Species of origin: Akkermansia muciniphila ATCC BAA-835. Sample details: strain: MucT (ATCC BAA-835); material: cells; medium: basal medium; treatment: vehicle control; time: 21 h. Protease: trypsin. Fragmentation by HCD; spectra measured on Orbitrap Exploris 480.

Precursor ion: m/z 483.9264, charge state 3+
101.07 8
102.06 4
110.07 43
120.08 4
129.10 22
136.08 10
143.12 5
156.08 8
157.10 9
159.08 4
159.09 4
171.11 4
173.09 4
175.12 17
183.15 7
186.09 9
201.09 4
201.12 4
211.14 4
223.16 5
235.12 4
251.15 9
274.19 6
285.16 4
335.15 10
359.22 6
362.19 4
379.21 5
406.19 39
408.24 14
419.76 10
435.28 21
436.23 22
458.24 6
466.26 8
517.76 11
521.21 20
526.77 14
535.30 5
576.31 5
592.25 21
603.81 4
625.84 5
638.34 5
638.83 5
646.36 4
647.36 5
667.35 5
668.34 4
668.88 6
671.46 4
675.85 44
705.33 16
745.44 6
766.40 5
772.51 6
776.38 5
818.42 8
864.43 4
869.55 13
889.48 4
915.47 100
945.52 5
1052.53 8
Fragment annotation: 101.07: Imm-Q; 110.07: Imm-H; 129.10: a2; 157.10: b2; 175.12: y1; 183.15: int. PL-CO; 186.09: int. GQ; 211.14: int. PL; 223.16: int. LH-CO; 235.12: int. HP; 251.15: int. LH; 285.16: b3; 335.15: y3; 379.21: int. QLH; 406.19: y4; 436.23: int. GQLH; 458.24: y9 2+; 517.76: y10-H2O 2+; 521.21: y5; 526.77: y10 2+; 535.30: b5; 592.25: y6; 638.34: b13 2+; 638.83: y12-NH3 2+; 675.85: y13 2+; 705.33: y7; 745.44: b7; 818.42: y8; 915.47: y9; 1052.53: y10
Peptide: VGQLHPLLADAGCR (secure, 99%)
PTMs: none
Molecular formula: C62H104N20O18S
Monoisotopic mass: 1448.7558 Da
Precursor mass error: +1.1 ppm
Cleavages seen: 12 of 13
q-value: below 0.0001
Order not shown by the fragments: G12-C13